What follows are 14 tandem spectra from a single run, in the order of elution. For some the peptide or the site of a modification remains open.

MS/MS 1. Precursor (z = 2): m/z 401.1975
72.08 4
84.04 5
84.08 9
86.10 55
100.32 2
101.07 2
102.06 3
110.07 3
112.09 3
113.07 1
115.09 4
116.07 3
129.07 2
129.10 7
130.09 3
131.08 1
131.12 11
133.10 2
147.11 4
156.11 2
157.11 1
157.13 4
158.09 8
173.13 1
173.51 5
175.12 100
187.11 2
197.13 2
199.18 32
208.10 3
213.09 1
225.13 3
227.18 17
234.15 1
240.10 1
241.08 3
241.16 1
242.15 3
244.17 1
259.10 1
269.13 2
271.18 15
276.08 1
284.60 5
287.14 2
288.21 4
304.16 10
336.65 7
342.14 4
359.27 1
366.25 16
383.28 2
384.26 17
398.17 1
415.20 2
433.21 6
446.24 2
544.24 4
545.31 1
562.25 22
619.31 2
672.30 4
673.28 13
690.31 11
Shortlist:
1) SAVYM(ox)SK: 0.35
2) something else: 0.65
Peak assignments: y1 = 147.11 | y2 = 234.15 | y4 = 544.24 | y1-H2O = 129.10 | y1-NH3 = 130.09 | a2 = 131.08 | immonium V = 72.08 | immonium K-NH3 = 84.08

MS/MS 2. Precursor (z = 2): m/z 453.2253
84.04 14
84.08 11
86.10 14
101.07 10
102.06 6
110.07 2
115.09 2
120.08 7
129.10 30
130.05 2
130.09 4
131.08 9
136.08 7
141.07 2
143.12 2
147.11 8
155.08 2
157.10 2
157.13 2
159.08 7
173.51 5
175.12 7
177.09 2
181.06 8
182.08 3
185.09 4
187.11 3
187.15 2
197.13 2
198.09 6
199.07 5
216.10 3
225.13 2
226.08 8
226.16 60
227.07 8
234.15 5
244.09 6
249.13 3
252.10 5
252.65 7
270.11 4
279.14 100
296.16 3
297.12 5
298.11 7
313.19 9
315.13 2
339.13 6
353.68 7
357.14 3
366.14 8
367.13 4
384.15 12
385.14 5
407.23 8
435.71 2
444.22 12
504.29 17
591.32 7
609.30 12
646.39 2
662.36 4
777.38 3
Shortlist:
1) QDASPKPY: 0.99
Peak assignments: y1 = 182.08 | y2 = 279.14 | y3 = 407.23 | y4 = 504.29 | y4++ = 252.65 | y5 = 591.32 | y5++ = 296.16 | y6 = 662.36 | y7 = 777.38 | b2 = 244.09 | b3 = 315.13 | b2-H2O = 226.08 | b2-NH3 = 227.07 | b3-H2O = 297.12 | b3-NH3 = 298.11 | b4-H2O = 384.15 | b4-NH3 = 385.14 | b6-H2O = 609.30 | b7-H2O++ = 353.68 | a1 = 101.07 | a2 = 216.10 | parent-H2O++ = 444.22 | int(AS-CO) = 131.08 | int(AS-H2O) = 141.07 | int(SP-CO) = 157.10 | int(AS) = 159.08 | int(SP) = 185.09 | int(PK) = 226.16 | int(SPK) = 313.19 | immonium Q-NH3 = 84.04 | immonium K-NH3 = 84.08 | immonium Y = 136.08

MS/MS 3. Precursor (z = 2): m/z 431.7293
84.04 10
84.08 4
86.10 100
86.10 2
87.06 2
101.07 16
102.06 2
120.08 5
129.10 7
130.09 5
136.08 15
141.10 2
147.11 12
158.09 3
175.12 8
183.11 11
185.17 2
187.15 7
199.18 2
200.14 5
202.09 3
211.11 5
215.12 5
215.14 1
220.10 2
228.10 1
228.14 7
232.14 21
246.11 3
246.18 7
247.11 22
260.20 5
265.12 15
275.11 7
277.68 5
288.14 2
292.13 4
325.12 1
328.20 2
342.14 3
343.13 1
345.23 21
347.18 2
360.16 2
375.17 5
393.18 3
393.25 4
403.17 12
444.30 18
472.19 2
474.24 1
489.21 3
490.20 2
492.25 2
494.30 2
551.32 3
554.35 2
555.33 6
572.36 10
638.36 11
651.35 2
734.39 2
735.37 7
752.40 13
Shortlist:
1) TLC(cam)NNIK: 0.40
2) something else: 0.60
Peak assignments: y1 = 147.11 | y2 = 260.20 | b2 = 215.14 | b3 = 375.17 | b4 = 489.21 | y1-H2O = 129.10 | y1-NH3 = 130.09 | b4-NH3 = 472.19 | a2 = 187.15 | a3 = 347.18 | immonium K-NH3 = 84.08 | immonium L/I = 86.10 | immonium N = 87.06

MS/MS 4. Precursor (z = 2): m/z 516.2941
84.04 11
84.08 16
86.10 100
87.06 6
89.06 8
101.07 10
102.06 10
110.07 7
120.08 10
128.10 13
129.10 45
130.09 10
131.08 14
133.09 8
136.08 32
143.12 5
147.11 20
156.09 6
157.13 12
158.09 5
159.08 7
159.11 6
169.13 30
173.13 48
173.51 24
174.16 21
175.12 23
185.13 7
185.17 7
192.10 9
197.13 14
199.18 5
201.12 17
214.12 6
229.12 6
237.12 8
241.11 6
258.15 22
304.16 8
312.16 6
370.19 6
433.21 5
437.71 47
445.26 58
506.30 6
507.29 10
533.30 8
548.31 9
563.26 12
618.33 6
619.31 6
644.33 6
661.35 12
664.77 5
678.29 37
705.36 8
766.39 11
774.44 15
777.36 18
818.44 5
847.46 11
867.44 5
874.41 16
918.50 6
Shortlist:
1) SGLIQTGEVK: 0.80
2) something else: 0.20
Peak assignments: y1 = 147.11 | y5 = 533.30 | y6 = 661.35 | y7 = 774.44 | b3 = 258.15 | y1-H2O = 129.10 | y1-NH3 = 130.09 | y6-NH3 = 644.33 | parent-H2O++ = 507.29 | immonium E-H2O = 84.04 | immonium K-NH3 = 84.08 | immonium L/I = 86.10 | immonium Q = 101.07 | immonium E = 102.06

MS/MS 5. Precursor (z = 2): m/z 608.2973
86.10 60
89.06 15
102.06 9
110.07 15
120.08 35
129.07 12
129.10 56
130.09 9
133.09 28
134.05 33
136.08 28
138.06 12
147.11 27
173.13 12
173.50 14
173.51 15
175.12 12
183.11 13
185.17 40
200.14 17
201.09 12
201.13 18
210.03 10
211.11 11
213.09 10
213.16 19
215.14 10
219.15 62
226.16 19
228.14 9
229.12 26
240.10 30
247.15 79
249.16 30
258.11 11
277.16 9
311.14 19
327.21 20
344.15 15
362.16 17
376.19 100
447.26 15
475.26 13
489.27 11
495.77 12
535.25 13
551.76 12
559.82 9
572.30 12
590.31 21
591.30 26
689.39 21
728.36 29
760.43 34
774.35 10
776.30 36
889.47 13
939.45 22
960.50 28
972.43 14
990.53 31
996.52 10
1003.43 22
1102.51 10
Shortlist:
1) LVNLGC(cam)ATGHSS: 0.80
2) something else: 0.20
Peak assignments: y8 = 776.30 | y10 = 1003.43 | y11 = 1102.51 | b2 = 213.16 | b3 = 327.21 | a2 = 185.17 | immonium L/I = 86.10 | immonium H = 110.07

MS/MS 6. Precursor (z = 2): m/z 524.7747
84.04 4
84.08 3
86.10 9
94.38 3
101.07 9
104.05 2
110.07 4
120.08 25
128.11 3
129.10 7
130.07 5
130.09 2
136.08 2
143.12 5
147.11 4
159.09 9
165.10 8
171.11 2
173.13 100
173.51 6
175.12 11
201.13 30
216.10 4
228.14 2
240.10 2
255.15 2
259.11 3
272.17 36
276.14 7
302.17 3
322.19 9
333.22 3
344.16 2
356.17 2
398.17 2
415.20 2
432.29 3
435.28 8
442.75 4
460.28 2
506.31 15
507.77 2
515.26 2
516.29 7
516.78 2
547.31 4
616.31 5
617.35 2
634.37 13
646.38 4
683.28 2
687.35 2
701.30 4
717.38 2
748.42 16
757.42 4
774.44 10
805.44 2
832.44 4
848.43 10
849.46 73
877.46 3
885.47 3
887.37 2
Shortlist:
1) TVMQEALEK: 0.50
2) something else: 0.50
Peak assignments: y1 = 147.11 | y4 = 460.28 | y6 = 717.38 | y7 = 848.43 | b2 = 201.13 | y1-H2O = 129.10 | y1-NH3 = 130.09 | a2 = 173.13 | immonium E-H2O = 84.04 | immonium K-NH3 = 84.08 | immonium L/I = 86.10 | immonium Q = 101.07 | immonium M = 104.05

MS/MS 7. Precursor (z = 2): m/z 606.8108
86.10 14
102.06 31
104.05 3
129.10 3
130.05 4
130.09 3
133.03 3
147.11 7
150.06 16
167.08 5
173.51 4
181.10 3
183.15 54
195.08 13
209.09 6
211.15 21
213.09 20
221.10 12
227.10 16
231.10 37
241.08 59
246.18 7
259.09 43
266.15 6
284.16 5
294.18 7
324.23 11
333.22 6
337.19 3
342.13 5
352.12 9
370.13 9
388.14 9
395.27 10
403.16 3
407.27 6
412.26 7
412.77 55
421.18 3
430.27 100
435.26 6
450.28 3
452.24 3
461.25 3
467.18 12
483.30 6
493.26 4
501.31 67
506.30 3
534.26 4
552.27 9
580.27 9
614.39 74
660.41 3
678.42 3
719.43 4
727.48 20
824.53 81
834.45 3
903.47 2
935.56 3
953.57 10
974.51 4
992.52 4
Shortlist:
1) VQHQLIDSAAM: 0.85
2) something else: 0.15
Peak assignments: y1 = 150.06 | y2 = 221.10 | b4 = 493.26 | b6 = 719.43 | b7 = 834.45 | b8++ = 461.25 | b9 = 992.52 | b8-H2O = 903.47 | b8-H2O++ = 452.24 | b9-H2O = 974.51 | immonium L/I = 86.10 | immonium M = 104.05

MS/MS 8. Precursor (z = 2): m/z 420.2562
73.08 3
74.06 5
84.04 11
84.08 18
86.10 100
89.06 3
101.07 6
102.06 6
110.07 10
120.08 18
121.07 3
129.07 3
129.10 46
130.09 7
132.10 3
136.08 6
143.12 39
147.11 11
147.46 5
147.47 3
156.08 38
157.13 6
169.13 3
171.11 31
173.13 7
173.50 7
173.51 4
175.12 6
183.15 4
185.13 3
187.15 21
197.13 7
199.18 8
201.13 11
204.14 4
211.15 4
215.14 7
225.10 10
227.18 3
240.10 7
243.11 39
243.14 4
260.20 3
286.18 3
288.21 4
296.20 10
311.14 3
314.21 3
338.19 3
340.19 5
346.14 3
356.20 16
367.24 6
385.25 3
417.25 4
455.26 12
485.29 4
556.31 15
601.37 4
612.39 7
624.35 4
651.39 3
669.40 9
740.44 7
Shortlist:
1) VALTVLSH: 0.99
Peak assignments: y1 = 156.08 | y2 = 243.11 | y3 = 356.20 | y4 = 455.26 | y5 = 556.31 | y6 = 669.40 | y7 = 740.44 | b2 = 171.11 | b4 = 385.25 | y2-H2O = 225.10 | y3-H2O = 338.19 | y6-H2O = 651.39 | b4-H2O = 367.24 | a2 = 143.12 | int(AL-CO) = 157.13 | int(TV-CO) = 173.13 | int(AL) = 185.13 | int(LT-CO) = 187.15 | int(LT-H2O) = 197.13 | int(TV) = 201.13 | int(LT) = 215.14 | int(ALT) = 286.18 | int(LTV-H2O) = 296.20 | int(LTV) = 314.21 | immonium T = 74.06 | immonium L/I = 86.10 | immonium H = 110.07

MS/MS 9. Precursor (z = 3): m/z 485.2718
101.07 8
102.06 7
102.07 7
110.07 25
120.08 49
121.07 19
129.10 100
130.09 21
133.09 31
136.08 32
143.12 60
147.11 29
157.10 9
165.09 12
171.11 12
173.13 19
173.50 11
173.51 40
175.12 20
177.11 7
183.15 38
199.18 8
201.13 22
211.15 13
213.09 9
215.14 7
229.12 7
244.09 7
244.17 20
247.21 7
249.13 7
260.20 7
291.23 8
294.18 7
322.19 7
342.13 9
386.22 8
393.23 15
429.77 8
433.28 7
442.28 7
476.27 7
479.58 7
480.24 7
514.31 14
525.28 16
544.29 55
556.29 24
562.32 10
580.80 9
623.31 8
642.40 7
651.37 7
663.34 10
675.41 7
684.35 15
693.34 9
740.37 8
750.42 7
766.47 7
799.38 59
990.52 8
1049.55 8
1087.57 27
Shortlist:
1) GVPLPDEALEASKK: 0.99
Peak assignments: y1 = 147.11 | y4 = 433.28 | y5 = 562.32 | y6 = 675.41 | y9 = 990.52 | y10 = 1087.57 | y10++ = 544.29 | b2 = 157.10 | y1-NH3 = 130.09 | a2 = 129.10 | int(PDE) = 342.13 | int(PLPDEA) = 623.31 | immonium E = 102.06

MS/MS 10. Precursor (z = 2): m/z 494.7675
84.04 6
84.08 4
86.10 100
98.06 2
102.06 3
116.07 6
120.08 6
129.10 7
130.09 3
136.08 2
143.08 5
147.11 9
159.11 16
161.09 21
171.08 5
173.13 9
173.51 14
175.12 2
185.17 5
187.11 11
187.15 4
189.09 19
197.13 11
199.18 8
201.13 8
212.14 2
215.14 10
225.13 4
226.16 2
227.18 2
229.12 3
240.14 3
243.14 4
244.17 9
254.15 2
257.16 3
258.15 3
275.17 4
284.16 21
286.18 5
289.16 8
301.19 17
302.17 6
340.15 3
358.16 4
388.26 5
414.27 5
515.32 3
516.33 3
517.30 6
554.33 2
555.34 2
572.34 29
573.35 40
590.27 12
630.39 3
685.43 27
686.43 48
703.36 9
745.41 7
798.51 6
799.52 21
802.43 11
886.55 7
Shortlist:
1) SVVIWDNR: 0.60
2) something else: 0.40
Peak assignments: y1 = 175.12 | y2 = 289.16 | y4 = 590.27 | y5 = 703.36 | y6 = 802.43 | b2 = 187.11 | b3 = 286.18 | a2 = 159.11 | immonium L/I = 86.10

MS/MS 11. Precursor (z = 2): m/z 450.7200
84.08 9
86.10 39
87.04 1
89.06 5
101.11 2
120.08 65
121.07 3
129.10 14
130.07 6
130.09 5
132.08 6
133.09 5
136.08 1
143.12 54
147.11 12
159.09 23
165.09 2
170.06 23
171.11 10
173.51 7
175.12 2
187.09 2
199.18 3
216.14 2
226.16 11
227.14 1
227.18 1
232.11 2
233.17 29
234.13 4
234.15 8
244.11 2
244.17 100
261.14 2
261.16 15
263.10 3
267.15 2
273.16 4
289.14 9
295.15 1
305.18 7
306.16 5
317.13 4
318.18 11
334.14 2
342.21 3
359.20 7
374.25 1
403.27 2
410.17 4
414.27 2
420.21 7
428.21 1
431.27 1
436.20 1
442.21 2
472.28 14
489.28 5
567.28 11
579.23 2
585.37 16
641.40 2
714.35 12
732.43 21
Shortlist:
1) WFFDASK: 0.98
Peak assignments: y1 = 147.11 | y2 = 234.15 | y3 = 305.18 | y4 = 420.21 | y5 = 567.28 | y6 = 714.35 | y1-H2O = 129.10 | y1-NH3 = 130.09 | y2-H2O = 216.14 | a2 = 306.16 | parent-NH3++ = 442.21 | int(FDA) = 334.14 | int(FFD) = 410.17 | immonium K-NH3 = 84.08 | immonium K = 101.11 | immonium F = 120.08 | immonium W = 159.09

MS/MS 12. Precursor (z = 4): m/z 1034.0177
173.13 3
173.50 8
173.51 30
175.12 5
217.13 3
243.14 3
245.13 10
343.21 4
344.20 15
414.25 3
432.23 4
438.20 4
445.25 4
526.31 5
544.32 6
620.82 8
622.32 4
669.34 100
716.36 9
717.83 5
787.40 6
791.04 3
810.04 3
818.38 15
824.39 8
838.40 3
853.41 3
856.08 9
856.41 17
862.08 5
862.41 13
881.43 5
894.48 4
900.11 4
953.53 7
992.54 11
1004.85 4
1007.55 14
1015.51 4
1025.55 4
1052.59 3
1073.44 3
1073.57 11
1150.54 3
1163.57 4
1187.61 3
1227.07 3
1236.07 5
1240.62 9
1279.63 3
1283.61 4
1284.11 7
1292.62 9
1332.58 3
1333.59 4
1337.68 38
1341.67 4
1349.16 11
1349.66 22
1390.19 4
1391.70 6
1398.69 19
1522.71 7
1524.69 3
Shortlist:
1) N(deam)GELVMHVVSEHVENAGVHSGDATLIVPPQDLAPETVDR: 0.80
2) something else: 0.20
Peak assignments: y1 = 175.12 | y6 = 716.36 | y7 = 787.40 | y9 = 1015.51 | y11 = 1240.62 | y11++ = 620.82 | y12 = 1337.68 | y12++ = 669.34 | b8 = 881.43 | b15++ = 838.40 | b24++ = 1236.07 | b24+++ = 824.39 | b25++ = 1292.62 | b25+++ = 862.08 | b26++ = 1349.16 | b27++ = 1398.69 | b24-H2O++ = 1227.07 | b25-H2O++ = 1283.61 | b25-NH3++ = 1284.11 | b27-NH3++ = 1390.19 | int(EL) = 243.14 | int(LVM) = 344.20 | int(PPQD) = 438.20 | int(PPQDLA) = 622.32 | b25+++ M+1 = 862.41 | b26++ M+1 = 1349.66

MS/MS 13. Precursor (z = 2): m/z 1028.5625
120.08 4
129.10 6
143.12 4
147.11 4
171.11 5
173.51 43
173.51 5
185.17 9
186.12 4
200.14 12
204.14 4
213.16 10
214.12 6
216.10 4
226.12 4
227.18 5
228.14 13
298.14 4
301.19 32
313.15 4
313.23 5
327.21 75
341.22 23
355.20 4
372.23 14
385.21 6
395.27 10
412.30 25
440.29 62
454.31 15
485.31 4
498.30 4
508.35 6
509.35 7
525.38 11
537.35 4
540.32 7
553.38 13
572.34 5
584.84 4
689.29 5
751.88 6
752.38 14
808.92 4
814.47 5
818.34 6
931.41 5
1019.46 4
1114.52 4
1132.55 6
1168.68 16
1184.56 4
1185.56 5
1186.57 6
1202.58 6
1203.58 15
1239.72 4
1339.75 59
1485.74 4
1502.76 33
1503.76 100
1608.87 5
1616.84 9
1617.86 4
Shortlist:
1) LVNLLPQSFN(deam)DELSLAPGK: 0.85
2) something else: 0.15
Peak assignments: y1 = 147.11 | y2 = 204.14 | y3 = 301.19 | y4 = 372.23 | y5 = 485.31 | y6 = 572.34 | y8 = 814.47 | y15 = 1616.84 | y15++ = 808.92 | b2 = 213.16 | b3 = 327.21 | b4 = 440.29 | b5 = 553.38 | y1-H2O = 129.10 | y2-H2O = 186.12 | y4-NH3 = 355.20 | y14-H2O = 1485.74 | a2 = 185.17 | a4 = 412.30 | a5 = 525.38 | int(NL-CO) = 200.14 | int(VN) = 214.12 | int(QS) = 216.10 | int(PQ) = 226.12 | int(LL) = 227.18 | int(NL) = 228.14 | int(PQS) = 313.15 | int(NLL) = 341.22 | immonium F = 120.08

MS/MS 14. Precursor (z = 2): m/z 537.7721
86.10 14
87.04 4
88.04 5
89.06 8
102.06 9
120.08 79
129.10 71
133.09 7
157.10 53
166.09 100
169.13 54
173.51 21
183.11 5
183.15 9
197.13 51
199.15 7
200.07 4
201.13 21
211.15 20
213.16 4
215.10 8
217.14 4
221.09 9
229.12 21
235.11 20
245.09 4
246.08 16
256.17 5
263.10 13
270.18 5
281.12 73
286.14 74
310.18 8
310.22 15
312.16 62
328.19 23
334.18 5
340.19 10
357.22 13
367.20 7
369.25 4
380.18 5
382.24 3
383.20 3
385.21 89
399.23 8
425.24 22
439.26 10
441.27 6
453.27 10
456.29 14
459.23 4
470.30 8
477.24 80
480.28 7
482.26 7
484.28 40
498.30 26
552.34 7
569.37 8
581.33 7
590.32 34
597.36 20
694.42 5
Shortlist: no confident match

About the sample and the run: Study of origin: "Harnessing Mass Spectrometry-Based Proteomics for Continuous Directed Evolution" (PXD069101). The sample analysed here came from Saccharomyces cerevisiae. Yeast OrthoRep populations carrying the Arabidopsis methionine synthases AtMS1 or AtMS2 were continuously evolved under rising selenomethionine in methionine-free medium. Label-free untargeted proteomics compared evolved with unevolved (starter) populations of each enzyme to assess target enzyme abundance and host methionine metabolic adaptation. Freeze-dried yeast cells lysed in SDS buffer with heat and sonication, SP3 trypsin digestion; nanoflow C18 reversed-phase LC (26 min gradient) on Orbitrap Fusion, DDA, label-free (MaxQuant LFQ). The sample: method: nano C18 LC, Orbitrap Fusion DDA, label-free. Proteolysis was carried out with trypsin. Fragmentation was carried out by HCD.